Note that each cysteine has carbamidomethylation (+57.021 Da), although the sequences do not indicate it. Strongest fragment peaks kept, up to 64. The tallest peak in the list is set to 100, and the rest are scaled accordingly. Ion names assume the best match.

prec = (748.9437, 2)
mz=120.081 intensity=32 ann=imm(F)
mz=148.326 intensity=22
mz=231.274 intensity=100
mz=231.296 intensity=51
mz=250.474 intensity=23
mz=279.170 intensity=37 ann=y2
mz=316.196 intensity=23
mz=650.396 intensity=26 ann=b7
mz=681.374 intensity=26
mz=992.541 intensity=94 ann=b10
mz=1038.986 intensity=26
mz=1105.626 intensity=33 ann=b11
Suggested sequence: LPTPIAGLDNIILF (confidence 90%)
PTMs: none | Elemental formula: C72H117N15O19 | Theoretical neutral mass: 1495.8650 Da | Error: +5.2 ppm | Matched intensity: 45% | Taxon: Homo sapiens | Specificity: one end was not made by the enzyme

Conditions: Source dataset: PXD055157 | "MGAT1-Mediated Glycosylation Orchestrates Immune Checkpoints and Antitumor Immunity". Species of origin: Homo sapiens. Protease used: trypsin. Fragmentation: HCD; instrument: Q Exactive Plus.